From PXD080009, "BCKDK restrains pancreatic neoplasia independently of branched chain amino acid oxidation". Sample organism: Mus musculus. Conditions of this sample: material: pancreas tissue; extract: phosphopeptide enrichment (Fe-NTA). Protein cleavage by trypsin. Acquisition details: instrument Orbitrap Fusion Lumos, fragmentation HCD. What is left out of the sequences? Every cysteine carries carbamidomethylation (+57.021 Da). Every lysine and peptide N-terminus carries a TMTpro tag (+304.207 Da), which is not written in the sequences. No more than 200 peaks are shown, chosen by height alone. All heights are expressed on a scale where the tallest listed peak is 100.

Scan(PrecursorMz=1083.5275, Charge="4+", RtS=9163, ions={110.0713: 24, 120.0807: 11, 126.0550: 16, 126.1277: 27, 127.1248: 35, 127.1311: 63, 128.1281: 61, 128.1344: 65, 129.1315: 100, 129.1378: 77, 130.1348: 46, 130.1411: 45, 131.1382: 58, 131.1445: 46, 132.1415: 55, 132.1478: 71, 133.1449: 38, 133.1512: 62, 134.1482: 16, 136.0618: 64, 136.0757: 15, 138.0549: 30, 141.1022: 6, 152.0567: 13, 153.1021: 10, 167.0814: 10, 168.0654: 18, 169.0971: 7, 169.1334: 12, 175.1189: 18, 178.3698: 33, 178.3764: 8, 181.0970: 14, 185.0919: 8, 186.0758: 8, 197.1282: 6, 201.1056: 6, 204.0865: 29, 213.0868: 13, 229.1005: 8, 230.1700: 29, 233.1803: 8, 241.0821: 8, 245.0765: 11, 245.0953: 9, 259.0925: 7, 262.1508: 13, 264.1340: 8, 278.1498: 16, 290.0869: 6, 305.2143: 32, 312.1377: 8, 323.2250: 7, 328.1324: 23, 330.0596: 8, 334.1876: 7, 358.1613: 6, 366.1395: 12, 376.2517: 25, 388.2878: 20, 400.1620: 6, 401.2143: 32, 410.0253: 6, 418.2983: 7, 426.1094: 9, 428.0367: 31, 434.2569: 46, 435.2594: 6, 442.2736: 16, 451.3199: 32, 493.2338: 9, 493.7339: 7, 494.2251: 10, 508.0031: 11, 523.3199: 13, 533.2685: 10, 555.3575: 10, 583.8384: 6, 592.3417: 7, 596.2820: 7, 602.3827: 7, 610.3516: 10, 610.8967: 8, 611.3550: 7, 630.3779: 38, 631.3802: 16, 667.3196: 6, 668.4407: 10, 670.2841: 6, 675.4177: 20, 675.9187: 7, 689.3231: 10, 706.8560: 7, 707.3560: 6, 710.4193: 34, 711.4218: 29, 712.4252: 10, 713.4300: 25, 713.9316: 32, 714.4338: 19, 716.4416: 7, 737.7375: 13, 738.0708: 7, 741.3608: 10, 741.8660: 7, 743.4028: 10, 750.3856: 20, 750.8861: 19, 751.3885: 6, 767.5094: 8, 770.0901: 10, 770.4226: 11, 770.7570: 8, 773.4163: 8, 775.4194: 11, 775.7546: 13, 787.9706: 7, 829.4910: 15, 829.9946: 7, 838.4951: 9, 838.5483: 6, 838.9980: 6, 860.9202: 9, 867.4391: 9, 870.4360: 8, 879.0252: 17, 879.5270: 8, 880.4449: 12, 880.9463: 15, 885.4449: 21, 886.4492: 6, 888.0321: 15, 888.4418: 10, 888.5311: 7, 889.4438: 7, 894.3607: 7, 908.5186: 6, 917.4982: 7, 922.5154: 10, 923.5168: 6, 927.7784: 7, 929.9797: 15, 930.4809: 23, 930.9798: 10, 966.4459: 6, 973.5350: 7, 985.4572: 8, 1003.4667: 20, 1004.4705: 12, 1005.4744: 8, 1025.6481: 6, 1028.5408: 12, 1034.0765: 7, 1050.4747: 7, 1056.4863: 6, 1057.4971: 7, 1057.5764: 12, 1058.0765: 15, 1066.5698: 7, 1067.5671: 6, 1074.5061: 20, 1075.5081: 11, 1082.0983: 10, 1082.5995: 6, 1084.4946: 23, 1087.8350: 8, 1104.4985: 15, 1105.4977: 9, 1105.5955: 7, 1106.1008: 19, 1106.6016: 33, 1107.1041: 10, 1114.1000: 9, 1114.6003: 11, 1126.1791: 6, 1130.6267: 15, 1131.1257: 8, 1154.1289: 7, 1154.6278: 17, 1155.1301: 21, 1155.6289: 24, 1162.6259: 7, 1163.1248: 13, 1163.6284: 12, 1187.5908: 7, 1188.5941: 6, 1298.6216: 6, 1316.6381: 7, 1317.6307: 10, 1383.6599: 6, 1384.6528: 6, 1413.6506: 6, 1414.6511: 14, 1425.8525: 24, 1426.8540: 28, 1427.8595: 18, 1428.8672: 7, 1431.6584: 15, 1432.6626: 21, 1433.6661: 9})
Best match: AFSYDDALEDPAPM[Oxidation]T[Phospho]PPPSDMGSIPWKPVIPER - very likely
Molecular formula: C180[13C]14H295N40[15N]4O61PS2; Calculated monoisotopic mass: 4330.0864 Da; Precursor mass error: -1.3 ppm; Bonds covered: 16 of 32; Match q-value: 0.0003; Measured neutral mass: 4330.081 Da
Fragment ions:
120.0807: Imm-F
126.1277: tag reporter
127.1248: tag reporter
127.1311: tag reporter
128.1281: tag reporter
128.1344: tag reporter
129.1315: tag reporter
129.1378: tag reporter
130.1348: tag reporter
130.1411: tag reporter
131.1382: tag reporter
131.1445: tag reporter
132.1415: tag reporter
132.1478: tag reporter
133.1449: tag reporter
133.1512: tag reporter
134.1482: tag reporter
136.0757: Imm-Y
175.1189: y(1)+
305.2143: whole tag
376.2517: b(1)+
401.2143: y(3)+
523.3199: b(2)+
592.3417: b(3)-H2O+
610.3516: b(3)+
611.3550: b(3)+ M+1
710.4193: y(6)+
711.4218: y(6)+ M+1
712.4252: y(6)+ M+2
713.4300: y(9)++
713.9316: y(9)++ M+1
714.4338: y(9)++ M+2
773.4163: b(4)+
870.4360: b(5)-H2O+
888.4418: b(5)+
889.4438: b(5)+ M+1
985.4572: b(6)-H2O+
1003.4667: b(6)+
1004.4705: b(6)+ M+1
1005.4744: b(6)+ M+2
1056.4863: b(7)-H2O+
1057.4971: b(7)-H2O+ M+1
1074.5061: b(7)+
1075.5081: b(7)+ M+1
1105.5955: y(17)++
1106.1008: y(17)++ M+1
1106.6016: y(17)++ M+2
1107.1041: y(17)++ M+3
1154.1289: y(18)++
1154.6278: y(18)++ M+1
1155.1301: y(18)++ M+2
1155.6289: y(18)++ M+3
1187.5908: b(8)+
1188.5941: b(8)+ M+1
1298.6216: b(9)-H2O+
1316.6381: b(9)+
1317.6307: b(9)+ M+1
1413.6506: b(10)-H2O+
1425.8525: y(9)+
1426.8540: y(9)+ M+1
1427.8595: y(9)+ M+2
1428.8672: y(9)+ M+3
1431.6584: b(10)+
1432.6626: b(10)+ M+1
1433.6661: b(10)+ M+2